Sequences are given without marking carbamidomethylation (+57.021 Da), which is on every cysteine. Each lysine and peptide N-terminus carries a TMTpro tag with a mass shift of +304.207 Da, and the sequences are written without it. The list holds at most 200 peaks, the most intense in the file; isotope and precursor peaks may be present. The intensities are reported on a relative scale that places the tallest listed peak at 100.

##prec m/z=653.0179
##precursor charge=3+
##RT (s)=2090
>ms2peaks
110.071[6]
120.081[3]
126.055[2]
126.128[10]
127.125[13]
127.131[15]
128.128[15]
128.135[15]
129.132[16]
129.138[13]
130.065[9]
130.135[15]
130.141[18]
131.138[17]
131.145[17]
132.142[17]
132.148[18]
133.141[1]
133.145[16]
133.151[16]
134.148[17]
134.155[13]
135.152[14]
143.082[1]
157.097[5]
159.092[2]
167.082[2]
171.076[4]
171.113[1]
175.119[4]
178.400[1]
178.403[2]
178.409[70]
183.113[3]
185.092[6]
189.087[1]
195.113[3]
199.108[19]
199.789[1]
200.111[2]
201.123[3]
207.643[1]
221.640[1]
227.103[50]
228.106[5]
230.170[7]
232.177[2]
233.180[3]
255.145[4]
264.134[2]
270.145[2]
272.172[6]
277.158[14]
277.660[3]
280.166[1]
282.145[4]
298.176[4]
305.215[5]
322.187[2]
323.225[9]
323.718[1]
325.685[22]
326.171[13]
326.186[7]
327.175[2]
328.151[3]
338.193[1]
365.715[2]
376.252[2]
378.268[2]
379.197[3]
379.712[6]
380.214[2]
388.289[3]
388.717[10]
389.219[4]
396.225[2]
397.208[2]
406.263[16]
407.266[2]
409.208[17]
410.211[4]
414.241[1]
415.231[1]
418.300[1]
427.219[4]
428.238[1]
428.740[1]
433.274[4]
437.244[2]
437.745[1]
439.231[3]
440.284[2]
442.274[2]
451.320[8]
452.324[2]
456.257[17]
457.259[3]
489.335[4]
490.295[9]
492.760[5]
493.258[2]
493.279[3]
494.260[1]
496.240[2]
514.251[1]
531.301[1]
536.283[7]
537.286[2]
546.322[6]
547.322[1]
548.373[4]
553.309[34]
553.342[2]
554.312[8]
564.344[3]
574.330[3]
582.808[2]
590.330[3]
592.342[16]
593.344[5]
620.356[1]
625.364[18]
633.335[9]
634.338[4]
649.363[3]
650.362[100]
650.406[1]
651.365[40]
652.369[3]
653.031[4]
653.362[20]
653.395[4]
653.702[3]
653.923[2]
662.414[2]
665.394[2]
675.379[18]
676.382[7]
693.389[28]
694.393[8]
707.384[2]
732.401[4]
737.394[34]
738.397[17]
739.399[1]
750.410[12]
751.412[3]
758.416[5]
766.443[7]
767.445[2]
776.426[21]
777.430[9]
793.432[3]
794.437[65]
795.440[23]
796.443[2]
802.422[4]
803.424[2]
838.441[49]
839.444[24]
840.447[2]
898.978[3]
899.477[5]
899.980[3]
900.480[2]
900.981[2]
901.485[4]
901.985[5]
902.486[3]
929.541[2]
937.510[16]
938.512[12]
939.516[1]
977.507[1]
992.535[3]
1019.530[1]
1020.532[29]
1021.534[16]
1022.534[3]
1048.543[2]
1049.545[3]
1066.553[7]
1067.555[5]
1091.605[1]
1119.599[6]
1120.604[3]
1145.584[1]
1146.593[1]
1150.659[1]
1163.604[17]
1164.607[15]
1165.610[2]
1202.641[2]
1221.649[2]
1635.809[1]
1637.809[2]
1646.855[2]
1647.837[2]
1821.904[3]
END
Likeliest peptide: TWTTPEVTSPPPSPR (prob. 0.99)
PTMs: only the fixed ones
Calculated mass: 1956.0277 Da
Precursor mass error: +2.1 ppm
Explained intensity: 75%
Bonds covered: 13 of 14
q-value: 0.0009
Source protein: Rab9 effector protein with kelch motifs (RABEPK, Q7Z6M1)
Neutral mass: 1956.032 Da
Residues whose order the peaks leave open: P12-S13
Annotation:
650.362,y6
794.437,b4
227.103,int PE
838.441,y8
651.365,y6 iso1
553.309,y5
737.394,y7
1020.532,b6
693.389,b3
839.444,y8 iso1
795.440,b4 iso1
325.685,y6++
776.426,b4-H2O
199.108,int TP
675.379,b3-H2O
130.141,reporter ion
132.148,reporter ion
456.257,y4
132.142,reporter ion
1163.604,y11
738.397,y7 iso1
134.148,reporter ion
131.145,reporter ion
131.138,reporter ion
592.342,b2
129.132,reporter ion
133.145,reporter ion
406.263,b1
1021.534,b6 iso1
133.151,reporter ion
937.510,y9
128.128,reporter ion
128.135,reporter ion
130.135,reporter ion
1164.607,y11 iso1
127.131,reporter ion
135.152,reporter ion
277.158,y5++
326.171,int PEV
134.155,reporter ion
129.138,reporter ion
127.125,reporter ion
938.512,y9 iso1
126.128,reporter ion
633.335,y6-NH3
777.430,b4-H2O iso1
554.312,y5 iso1
694.393,b3 iso1
676.382,b3-H2O iso1
536.283,y5-NH3
1066.553,y10
766.443,a4
326.186,y6++ iso1
272.172,y2
185.092,int SP
1119.599,b7
1067.555,y10 iso1
305.215,intact tag
157.097,int SP-CO
593.344,b2 iso1
228.106,int PE iso1
255.145,y2-NH3
175.119,y1
427.219,int TPEV
634.338,y6-NH3 iso1
171.076,int TS-H2O
282.145,int SPP
457.259,y4 iso1
183.113,int VT-H2O
277.660,y5++ iso1
564.344,a2
201.123,int VT
992.535,a6
439.231,y4-NH3
1120.604,b7 iso1
1022.534,b6 iso2
328.151,int TPE
379.197,int SPPP
195.113,int PP
652.369,y6 iso2
574.330,b2-H2O
665.394,a3
407.266,b1 iso1
1165.610,y11 iso2
767.445,a4 iso1
159.092,Imm-W
840.447,y8 iso2
264.134,int SPP-H2O
796.443,b4 iso2
1048.543,y10-H2O
1202.641,b8-H2O
200.111,int TP iso1
537.286,y5-NH3 iso1
378.268,a1
167.082,int SP-H2O
327.175,int PEV iso1
514.251,int PEVTS
1091.605,a7
189.087,int TS
939.516,y9 iso2
171.113,int TP-CO
133.141,reporter ion
739.399,y7 iso2

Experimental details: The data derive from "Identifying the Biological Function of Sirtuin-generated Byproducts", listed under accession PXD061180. The biological material was derived from Homo sapiens. Conditions of this sample: strain: HCT116; material: cell lysate; extract: soluble fraction after 48-58 °C heat gradient; multiplexed treatments: water control, O-acetyl-ADP-ribose, ADP-ribose, nicotinamide, NAD, AMP (1 mM each). For digestion, trypsin was used. Acquired on Orbitrap Fusion Lumos with HCD.